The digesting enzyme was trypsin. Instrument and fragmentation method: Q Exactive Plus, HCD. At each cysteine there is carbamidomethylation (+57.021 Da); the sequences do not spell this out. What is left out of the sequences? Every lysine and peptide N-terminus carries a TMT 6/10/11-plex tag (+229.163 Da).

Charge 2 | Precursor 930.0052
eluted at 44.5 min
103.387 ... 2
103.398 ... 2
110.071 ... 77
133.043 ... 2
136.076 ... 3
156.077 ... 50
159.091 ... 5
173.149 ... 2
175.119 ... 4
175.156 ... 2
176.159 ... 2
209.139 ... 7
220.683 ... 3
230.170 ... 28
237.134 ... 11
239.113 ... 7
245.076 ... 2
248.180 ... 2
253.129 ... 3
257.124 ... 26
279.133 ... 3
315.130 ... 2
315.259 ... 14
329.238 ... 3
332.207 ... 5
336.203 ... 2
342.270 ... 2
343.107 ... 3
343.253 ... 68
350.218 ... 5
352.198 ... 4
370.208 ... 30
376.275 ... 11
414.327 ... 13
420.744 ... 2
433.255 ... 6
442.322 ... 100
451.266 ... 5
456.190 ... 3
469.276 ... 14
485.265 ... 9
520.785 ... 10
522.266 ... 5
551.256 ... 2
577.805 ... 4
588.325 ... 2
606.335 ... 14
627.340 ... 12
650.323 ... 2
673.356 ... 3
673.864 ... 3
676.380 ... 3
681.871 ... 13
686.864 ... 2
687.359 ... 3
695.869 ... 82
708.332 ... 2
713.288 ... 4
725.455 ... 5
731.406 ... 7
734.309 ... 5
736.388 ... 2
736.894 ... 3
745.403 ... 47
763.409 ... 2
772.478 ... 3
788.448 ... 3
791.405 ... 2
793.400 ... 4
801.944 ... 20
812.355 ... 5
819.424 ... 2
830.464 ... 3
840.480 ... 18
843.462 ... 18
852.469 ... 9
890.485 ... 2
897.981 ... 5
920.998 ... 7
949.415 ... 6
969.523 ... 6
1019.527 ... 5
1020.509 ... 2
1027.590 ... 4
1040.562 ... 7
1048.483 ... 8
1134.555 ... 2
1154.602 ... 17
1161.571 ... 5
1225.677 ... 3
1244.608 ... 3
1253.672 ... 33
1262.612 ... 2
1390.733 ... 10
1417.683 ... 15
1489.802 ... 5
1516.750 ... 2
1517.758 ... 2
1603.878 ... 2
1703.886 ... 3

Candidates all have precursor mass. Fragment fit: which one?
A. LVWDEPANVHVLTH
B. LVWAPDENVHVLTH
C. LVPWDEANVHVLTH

C
Matched b and y ions: 20 for A, 18 for B and 24 for C.

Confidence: 99%
Peak identities: immonium H at 110.071 | y(1) at 156.077 | immonium W at 159.091 | internal VH-CO at 209.139 | intact tag at 230.170 | internal VH at 237.134 | y(2)-H2O at 239.113 | internal DE at 245.076 | y(2) at 257.124 | internal EAN at 315.130 | a(1) at 315.259 | internal VHV at 336.203 | b(1) at 343.253 | internal HVL at 350.218 | y(3)-H2O at 352.198 | y(3) at 370.208 | a(2) at 414.327 | b(2) at 442.322 | y(4)-H2O at 451.266 | y(4) at 469.276 | y(5)-H2O at 588.325 | y(5) at 606.335 | b(10)-H2O^2 at 686.864 | b(10)-NH3^2 at 687.359 | b(10)^2 at 695.869 | internal PWDEAN at 713.288 | b(4) at 725.455 | b(11)-NH3^2 at 736.894 | b(11)^2 at 745.403 | b(12)^2 at 801.944 | b(5) at 840.480 | b(13)-H2O^2 at 843.462 | b(13)^2 at 852.469 | y(8) at 890.485 | parent-H2O^2 at 920.998 | b(6) at 969.523 | y(9) at 1019.527 | b(7) at 1040.562 | y(10) at 1134.555 | b(8) at 1154.602 | a(9) at 1225.677 | b(9) at 1253.672 | b(10) at 1390.733 | y(12) at 1417.683 | b(11) at 1489.802 | y(13) at 1516.750 | y(13) isotope at 1517.758